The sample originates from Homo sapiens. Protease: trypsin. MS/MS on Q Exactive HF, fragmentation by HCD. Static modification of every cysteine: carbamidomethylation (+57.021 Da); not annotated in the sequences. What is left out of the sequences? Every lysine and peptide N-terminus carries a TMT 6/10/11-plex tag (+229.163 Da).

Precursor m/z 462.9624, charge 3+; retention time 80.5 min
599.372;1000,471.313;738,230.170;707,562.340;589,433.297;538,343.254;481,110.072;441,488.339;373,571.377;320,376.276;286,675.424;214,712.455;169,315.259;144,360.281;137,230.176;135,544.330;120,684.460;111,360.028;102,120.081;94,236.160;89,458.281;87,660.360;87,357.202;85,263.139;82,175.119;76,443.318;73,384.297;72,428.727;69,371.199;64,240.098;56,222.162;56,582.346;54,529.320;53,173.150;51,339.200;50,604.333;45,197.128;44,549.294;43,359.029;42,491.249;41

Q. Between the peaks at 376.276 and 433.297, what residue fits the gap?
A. With a residue mass of 57.021, glycine (G) matches the gap of 57.021.

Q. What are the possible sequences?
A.
1. IQQIIEGK (confidence 99%)

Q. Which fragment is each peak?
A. cleaved tag = 230.17 | a1 = 315.26 | b1 = 343.25 | y1 = 376.28 | y2 = 433.30 | a2 = 443.32 | b2 = 471.31 | y3-H2O = 544.33 | y3 = 562.34 | a3 = 571.38 | b3-NH3 = 582.35 | b3 = 599.37 | y4 = 675.42 | a4 = 684.46 | b4 = 712.46

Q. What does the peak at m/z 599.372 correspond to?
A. m/z 599.372, ion b3, the first 3 residues (IQQ), charge 1+.

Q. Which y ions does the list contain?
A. y1, y2, y3 and y4.

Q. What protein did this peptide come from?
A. Dynamin-like GTPase OPA1, mitochondrial (OPA1, O60313), residues 482 to 489.